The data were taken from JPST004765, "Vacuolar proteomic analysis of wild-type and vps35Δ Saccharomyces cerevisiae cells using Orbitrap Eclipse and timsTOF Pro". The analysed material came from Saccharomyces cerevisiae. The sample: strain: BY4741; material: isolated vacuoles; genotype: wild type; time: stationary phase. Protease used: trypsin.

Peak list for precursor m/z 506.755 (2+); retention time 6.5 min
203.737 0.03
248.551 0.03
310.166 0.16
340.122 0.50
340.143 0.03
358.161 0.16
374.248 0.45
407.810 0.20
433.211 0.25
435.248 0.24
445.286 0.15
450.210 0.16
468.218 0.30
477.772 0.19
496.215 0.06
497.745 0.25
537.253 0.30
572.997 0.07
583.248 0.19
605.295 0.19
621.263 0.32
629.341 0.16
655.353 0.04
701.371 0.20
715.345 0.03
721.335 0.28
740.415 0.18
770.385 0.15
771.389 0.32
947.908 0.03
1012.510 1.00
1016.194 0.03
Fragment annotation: 358.16 -> b3; 497.75 -> precursor-H2O++; 621.26 -> b6-H2O; 655.35 -> y6; 770.39 -> y7; 1012.51 -> precursor
Matches:
#1 ELDSHGVQK (90%)
PTMs: none | Calculated monoisotopic mass: 1011.4985 Da | Explained intensity: 29% | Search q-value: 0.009 | Measured neutral mass: 1011.495 Da | Stretches of unproven order: E1-L2, S4-K9